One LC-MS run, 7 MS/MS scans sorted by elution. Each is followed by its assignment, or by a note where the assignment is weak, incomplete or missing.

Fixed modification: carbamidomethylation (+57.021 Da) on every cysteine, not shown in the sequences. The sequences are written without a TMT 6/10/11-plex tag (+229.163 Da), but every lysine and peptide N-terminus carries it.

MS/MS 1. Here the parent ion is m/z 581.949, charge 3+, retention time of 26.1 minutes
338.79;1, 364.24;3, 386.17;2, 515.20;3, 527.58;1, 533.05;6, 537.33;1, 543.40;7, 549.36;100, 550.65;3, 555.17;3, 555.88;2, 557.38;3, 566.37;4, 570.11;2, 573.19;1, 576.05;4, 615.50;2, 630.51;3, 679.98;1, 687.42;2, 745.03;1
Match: KAS(+79.97)SSDDEGGPR, probability 65% / KASSS(+79.97)DDEGGPR, probability 20% / KASS(+79.97)SDDEGGPR, probability 15%
Fragment annotation for the leading candidate: y4 (386.17), y5 (515.20), b7²⁺ (615.50), b7-H3PO4²⁺ (566.37), precursor-H3PO4³⁺ (549.36), precursor-H2O³⁺ (576.05)

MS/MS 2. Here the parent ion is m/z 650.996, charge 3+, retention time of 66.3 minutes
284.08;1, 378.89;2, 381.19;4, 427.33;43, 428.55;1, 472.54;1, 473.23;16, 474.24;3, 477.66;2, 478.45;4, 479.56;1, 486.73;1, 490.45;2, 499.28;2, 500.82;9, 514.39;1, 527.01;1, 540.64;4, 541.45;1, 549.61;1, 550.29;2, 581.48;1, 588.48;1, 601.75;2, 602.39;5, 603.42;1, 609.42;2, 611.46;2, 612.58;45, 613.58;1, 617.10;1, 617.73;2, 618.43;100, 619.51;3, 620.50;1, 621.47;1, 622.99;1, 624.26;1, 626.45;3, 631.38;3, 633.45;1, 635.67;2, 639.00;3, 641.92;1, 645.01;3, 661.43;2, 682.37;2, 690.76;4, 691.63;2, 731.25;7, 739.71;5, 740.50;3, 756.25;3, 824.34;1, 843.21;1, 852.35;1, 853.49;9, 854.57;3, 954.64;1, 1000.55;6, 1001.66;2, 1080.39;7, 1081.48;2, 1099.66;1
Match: SQS(+79.97)FTHTPPADPK, probability 45% / S(+79.97)QSFTHTPPADPK, probability 35% / SQSFT(+79.97)HTPPADPK, probability 20%
Fragment annotation for the leading candidate: y2 (473.23), y5 (756.25), y5²⁺ (378.89), y6 (853.49), y6²⁺ (427.33), y7²⁺ (477.66), b7-H3PO4 (1000.55), b7-H2O (1080.39), b7-H3PO4²⁺ (500.82), b11-H3PO4²⁺ (690.76), precursor-H3PO4³⁺ (618.43), precursor-H2O³⁺ (645.01), y2 isotope (474.24), y6 isotope (854.57), b7-H3PO4 isotope (1001.66), b7-H2O isotope (1081.48)

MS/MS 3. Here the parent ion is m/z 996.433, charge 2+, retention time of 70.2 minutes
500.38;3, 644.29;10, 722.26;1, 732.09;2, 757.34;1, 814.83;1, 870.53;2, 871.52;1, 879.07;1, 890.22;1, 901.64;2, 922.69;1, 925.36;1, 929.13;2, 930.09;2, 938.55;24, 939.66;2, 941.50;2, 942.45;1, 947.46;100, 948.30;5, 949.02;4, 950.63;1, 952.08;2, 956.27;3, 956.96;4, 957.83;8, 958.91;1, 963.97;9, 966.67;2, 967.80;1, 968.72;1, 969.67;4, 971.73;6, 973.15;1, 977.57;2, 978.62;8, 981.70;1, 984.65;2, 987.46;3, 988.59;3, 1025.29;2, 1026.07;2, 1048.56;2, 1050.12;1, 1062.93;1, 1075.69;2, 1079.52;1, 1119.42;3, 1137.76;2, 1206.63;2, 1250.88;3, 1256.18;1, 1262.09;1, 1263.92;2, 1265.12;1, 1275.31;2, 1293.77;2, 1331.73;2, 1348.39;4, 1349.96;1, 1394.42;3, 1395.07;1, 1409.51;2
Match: SNS(+79.97)TSSMSSGLPEQDR, probability 45% / S(+79.97)NSTSSMSSGLPEQDR, probability 40% / SNSTS(+79.97)SMSSGLPEQDR, probability 5% / SNST(+79.97)SSMSSGLPEQDR, probability 5%
Fragment annotation for the leading candidate: y5 (644.29), y9 (988.59), y10 (1119.42), y13 (1394.42), b11 (1348.39), b3-H3PO4 (500.38), precursor-H3PO4²⁺ (947.46)

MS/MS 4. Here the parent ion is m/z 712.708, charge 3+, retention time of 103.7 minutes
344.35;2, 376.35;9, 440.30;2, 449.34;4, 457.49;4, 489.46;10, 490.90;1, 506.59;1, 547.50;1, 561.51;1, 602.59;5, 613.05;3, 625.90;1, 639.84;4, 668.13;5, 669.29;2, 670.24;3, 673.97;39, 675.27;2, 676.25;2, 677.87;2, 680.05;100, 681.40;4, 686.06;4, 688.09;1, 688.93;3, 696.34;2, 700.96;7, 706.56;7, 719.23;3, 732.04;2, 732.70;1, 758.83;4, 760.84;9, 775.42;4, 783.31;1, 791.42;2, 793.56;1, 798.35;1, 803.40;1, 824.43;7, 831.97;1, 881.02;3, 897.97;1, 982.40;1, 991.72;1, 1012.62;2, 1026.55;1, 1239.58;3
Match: ASS(+79.97)LNENVDHSALLK, probability 50% / AS(+79.97)SLNENVDHSALLK, probability 45%
Fragment annotation for the leading candidate: y1 (376.35), y2 (489.46), y3 (602.59), y4 (673.97), y5 (760.84), y6²⁺ (449.34), y12²⁺ (791.42), b9 (1239.58), b10²⁺ (688.93), b13²⁺ (824.43), b14²⁺ (881.02), b3-H3PO4 (457.49), b8-H3PO4 (1026.55), b10-H3PO4²⁺ (639.84), b12-H3PO4²⁺ (719.23), b13-H3PO4²⁺ (775.42), precursor-H3PO4³⁺ (680.05)

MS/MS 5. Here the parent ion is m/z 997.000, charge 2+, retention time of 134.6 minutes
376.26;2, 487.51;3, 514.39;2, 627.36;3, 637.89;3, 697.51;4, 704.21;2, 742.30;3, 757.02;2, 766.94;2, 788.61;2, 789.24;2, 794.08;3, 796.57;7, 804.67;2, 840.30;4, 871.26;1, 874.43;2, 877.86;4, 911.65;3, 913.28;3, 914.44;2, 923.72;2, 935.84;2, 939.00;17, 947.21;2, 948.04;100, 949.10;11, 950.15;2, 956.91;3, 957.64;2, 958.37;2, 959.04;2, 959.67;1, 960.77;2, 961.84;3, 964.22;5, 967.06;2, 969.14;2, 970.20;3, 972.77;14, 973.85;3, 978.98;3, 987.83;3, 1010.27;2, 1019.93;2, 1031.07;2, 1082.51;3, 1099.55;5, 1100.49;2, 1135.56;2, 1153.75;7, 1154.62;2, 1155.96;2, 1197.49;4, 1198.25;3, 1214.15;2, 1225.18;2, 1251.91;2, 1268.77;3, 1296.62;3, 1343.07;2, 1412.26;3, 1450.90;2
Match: SQS(+79.97)IDEIDVGTYK, probability 65% / S(+79.97)QSIDEIDVGTYK, probability 35%
Fragment annotation for the leading candidate: y1 (376.26), y4 (697.51), y5 (796.57), y6 (911.65), y8 (1153.75), y9 (1268.77), b5 (840.30), b7 (1082.51), b8 (1197.49), b9 (1296.62), y8-H2O (1135.56), y11-H3PO4 (1450.90), b3-H3PO4 (514.39), b4-H3PO4 (627.36), b5-H3PO4 (742.30), b8-H3PO4 (1099.55), precursor-H3PO4²⁺ (948.04), b8-H3PO4 isotope (1100.49), y8 isotope (1154.62)

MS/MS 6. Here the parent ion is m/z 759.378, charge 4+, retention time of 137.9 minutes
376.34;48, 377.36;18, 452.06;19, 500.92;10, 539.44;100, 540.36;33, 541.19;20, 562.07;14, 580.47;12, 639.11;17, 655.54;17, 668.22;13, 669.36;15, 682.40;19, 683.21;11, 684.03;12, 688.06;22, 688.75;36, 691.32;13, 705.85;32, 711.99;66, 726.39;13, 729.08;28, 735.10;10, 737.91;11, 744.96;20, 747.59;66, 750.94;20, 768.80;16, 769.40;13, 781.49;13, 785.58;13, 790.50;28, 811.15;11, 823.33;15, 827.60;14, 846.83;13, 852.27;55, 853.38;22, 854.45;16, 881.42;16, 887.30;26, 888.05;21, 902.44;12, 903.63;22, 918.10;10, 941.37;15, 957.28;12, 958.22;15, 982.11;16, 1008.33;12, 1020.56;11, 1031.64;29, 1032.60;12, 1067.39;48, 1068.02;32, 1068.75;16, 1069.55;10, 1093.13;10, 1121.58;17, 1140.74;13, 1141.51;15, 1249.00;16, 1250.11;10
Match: DGS(+79.97)PDAPATPEKEEVAFSEYK, probability 99%
Calculated mass: 3033.4829 Da
Fragment annotation: y1 (376.34), y2 (539.44), y5 (902.44), y13²⁺ (1008.33), b5 (781.49), b6 (852.27), b8 (1020.56), b9 (1121.58), b14²⁺ (982.11), b15²⁺ (1031.64), b16²⁺ (1067.39), b17²⁺ (1140.74), b19²⁺ (1249.00), precursor-H3PO4⁴⁺ (735.10), y2 isotope (540.36), b6 isotope (853.38)

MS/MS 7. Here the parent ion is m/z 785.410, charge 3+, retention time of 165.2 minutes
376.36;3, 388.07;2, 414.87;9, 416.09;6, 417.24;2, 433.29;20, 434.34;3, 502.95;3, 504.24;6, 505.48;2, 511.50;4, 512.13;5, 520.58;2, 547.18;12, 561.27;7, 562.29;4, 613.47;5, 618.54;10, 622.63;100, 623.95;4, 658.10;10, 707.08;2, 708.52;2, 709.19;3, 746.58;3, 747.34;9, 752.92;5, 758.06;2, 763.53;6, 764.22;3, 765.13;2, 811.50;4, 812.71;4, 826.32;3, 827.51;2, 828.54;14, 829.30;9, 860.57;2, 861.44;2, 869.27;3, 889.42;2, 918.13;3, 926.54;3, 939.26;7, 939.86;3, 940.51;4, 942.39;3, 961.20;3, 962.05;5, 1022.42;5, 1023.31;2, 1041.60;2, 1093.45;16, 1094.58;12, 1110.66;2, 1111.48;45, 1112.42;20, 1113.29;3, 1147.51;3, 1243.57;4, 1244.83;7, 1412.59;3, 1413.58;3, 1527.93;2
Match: SQS(+79.97)VDITAPGFNPLGGAGK, probability 70% / S(+79.97)QSVDITAPGFNPLGGAGK, probability 30%
Fragment annotation for the leading candidate: y1 (376.36), y2 (433.29), y3 (504.24), y4 (561.27), y5 (618.54), y7 (828.54), y7²⁺ (414.87), y11 (1243.57), y11²⁺ (622.63), b5 (826.32), b6 (939.26), b8 (1111.48), b11 (1412.59), y7-NH3 (811.50), b7-H2O (1022.42), b8-H2O (1093.45), b9-H3PO4 (1110.66), b13-H3PO4²⁺ (763.53), y12²⁺ or b11-H3PO4²⁺ (658.10), y2 isotope (434.34), b7-H2O isotope (1023.31), b8-H2O isotope (1094.58), b8 isotope (1112.42), b11 isotope (1413.58)

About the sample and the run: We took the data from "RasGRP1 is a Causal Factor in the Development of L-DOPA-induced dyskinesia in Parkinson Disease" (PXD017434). The sample analysed here came from Mus musculus. Striatum lysed in RIPA, acetone precipitated, reduced/alkylated, trypsin digested, TMT labelled and pooled; phosphopeptides enriched with Fe-NTA; nanoLC on PepMap C18 (240 min gradient), Orbitrap Fusion SPS-MS3. The sample: material: striatum; treatment: L-DOPA; extract: phosphopeptide enrichment (Fe-NTA). Proteins were subjected to digestion with trypsin. Measured on Orbitrap Fusion (CID). Low-resolution MS/MS; allow 0.5 m/z on fragment masses.